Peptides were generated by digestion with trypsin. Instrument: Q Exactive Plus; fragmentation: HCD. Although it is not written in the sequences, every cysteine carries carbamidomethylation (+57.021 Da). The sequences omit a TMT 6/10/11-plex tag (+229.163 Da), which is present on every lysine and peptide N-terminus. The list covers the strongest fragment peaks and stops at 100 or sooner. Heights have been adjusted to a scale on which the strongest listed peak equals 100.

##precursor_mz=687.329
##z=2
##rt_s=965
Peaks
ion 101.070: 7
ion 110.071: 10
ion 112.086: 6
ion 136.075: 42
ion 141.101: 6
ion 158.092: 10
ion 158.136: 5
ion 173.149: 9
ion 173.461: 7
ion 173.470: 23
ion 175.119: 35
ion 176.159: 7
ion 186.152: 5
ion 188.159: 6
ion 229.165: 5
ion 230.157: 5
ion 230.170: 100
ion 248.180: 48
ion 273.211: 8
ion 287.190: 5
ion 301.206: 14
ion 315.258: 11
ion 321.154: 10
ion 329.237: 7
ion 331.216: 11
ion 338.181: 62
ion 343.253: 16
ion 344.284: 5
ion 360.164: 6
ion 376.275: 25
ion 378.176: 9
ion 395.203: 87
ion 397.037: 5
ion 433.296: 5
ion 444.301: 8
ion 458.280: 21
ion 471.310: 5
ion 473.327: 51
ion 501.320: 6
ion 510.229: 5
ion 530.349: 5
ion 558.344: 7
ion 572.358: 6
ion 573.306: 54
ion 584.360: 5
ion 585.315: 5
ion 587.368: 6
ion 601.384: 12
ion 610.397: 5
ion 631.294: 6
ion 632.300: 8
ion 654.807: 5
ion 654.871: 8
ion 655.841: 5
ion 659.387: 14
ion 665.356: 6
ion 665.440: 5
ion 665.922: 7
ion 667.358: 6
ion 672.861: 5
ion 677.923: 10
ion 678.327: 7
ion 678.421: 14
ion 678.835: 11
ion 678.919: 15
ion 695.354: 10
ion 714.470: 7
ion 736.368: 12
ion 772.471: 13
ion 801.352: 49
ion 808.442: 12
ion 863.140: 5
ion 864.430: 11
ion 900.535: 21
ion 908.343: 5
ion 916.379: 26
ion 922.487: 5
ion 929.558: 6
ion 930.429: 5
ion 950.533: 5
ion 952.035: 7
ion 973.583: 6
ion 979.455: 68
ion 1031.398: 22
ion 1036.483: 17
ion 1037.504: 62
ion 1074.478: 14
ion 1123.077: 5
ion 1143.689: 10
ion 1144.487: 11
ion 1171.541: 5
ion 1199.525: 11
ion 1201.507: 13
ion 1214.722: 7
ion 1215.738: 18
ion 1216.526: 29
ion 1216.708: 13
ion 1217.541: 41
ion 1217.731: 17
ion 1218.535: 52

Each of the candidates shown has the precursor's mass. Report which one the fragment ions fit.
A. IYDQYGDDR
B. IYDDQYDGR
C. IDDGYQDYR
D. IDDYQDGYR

Answer: D

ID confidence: 0.99
Fragment ions:
101.070,Q immonium
112.086,R-NH3 immonium
136.075,Y immonium
158.092,y1-NH3
175.119,y1
230.170,whole tag
315.258,a1
321.154,y2-NH3
338.181,y2
343.253,b1
378.176,y3-NH3
395.203,y3
458.280,b2
510.229,y4
573.306,b3
678.327,precursor-H2O 2+
678.835,precursor-H2O 2+ isotope
736.368,b4
801.352,y6
864.430,b5
916.379,y7
979.455,b6
1031.398,y8
1036.483,b7